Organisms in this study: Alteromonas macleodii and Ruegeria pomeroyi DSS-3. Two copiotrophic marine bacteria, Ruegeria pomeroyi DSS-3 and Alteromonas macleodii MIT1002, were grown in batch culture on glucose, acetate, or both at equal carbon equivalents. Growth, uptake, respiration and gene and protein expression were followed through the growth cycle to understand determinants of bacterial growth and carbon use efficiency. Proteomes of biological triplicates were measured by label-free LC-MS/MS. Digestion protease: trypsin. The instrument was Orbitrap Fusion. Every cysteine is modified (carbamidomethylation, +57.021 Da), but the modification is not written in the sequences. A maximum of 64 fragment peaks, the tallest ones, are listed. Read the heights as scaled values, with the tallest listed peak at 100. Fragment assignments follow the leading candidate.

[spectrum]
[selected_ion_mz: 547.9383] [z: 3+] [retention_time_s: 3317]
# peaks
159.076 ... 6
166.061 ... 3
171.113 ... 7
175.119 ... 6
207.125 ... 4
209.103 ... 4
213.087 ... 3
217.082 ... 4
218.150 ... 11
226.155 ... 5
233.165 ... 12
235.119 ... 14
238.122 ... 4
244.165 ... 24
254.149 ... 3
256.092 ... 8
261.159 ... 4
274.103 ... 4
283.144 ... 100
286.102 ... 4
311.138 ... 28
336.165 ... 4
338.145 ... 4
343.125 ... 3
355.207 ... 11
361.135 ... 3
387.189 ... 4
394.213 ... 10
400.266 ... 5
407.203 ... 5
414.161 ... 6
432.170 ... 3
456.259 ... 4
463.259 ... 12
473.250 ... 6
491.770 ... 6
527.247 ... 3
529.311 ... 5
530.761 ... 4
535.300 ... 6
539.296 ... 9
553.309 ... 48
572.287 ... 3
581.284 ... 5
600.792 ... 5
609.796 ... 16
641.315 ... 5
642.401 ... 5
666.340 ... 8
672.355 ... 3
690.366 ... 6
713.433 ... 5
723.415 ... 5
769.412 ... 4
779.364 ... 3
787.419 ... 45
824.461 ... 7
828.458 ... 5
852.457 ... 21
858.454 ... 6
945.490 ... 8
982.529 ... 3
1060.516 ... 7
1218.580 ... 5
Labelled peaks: 218.150 [y(2)]; 355.207 [y(3)]; 456.259 [y(4)]; 553.309 [y(5)]; 690.366 [y(6)]; 787.419 [y(7)]; 394.213 [y(7)^2+]; 858.454 [y(8)]; 945.490 [y(9)]; 473.250 [y(9)^2+]; 1060.516 [y(10)]; 530.761 [y(10)^2+]; 581.284 [y(11)^2+]; 1218.580 [y(12)]; 609.796 [y(12)^2+]; 666.340 [y(13)^2+]; 311.138 [b(2)]; 535.300 [y(5)-H2O]; 672.355 [y(6)-H2O]; 769.412 [y(7)-H2O]; 600.792 [y(12)-H2O^2+]; 283.144 [a(2)]; 159.076 [GT internal]; 207.125 [PH-CO internal]; 209.103 [HA internal]; 217.082 [TD internal]; 233.165 [FL-CO internal]; 235.119 [PH internal]; 256.092 [GTD-H2O internal]; 261.159 [FL internal]; 274.103 [GTD internal]; 336.165 [HPT internal]; 361.135 [GTDS internal]; 387.189 [LGTD internal]; 407.203 [PTHA internal]; 641.315 [PHPTHA internal]
Peptide: YFLGTDSAPHPTHAK - 99%
Molecular formula: C75H108N20O22 | Calculated monoisotopic mass: 1640.7947 Da | Mass error: -1.0 ppm | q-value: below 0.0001 | Protein match: Dihydroorotase (pyrC, Q5LQ43) | Protein positions: 243-257 | Organism: Ruegeria pomeroyi | Measured neutral mass: 1640.793 Da
Likely interfering peptide: LGPDALEPKR/2 at m/z 548.31, with 171.113 [b(2)]; 175.119 [y(1)]; 400.266 [y(3)]; 529.311 [y(4)]; 713.433 [y(6)]; 828.458 [y(7)]; 982.529 [y(9)]